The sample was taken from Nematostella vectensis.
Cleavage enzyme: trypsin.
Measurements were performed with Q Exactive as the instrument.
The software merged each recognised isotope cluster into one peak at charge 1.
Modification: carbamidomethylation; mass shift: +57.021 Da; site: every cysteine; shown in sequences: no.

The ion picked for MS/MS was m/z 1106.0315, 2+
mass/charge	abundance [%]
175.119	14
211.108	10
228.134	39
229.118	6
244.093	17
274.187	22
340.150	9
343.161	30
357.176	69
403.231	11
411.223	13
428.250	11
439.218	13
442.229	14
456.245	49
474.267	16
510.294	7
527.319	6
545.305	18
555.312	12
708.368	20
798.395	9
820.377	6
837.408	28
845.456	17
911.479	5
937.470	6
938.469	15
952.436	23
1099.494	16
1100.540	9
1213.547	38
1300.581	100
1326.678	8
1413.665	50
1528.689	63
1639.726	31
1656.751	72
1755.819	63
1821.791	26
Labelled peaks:
175.119,y1
211.108,b2-17
228.134,b2
229.118,internal EV
244.093,internal NE
274.187,y2
340.150,b3-17
343.161,internal NEV
357.176,b3
403.231,y3
428.250,a4
439.218,b4-17
442.229,internal NEVV
456.245,b4
474.267,y4
527.319,a5
545.305,y5
555.312,b5
708.368,y6
798.395,b7
820.377,y7-17
837.408,y7
911.479,b8
952.436,y8
1213.547,y10
1300.581,y11
1413.665,y12
1528.689,y13
1639.726,y14-17
1656.751,y14
1755.819,y15
Proposed sequence: LNEVVQDLSNFDEYAAEVR - very high, 99%
PTMs: none; Calculated monoisotopic mass: 2210.0491 Da; Mass error: -0.3 ppm; Explained intensity: 88%; Bond coverage: 16 of 18; From protein: V-type proton ATPase subunit H (NEMVEDRAFT_v1g164874, A7S0D1); Position in protein: 317-335; Taxon: Nematostella vectensis; Order taken from the database: L1-N2, N10-F11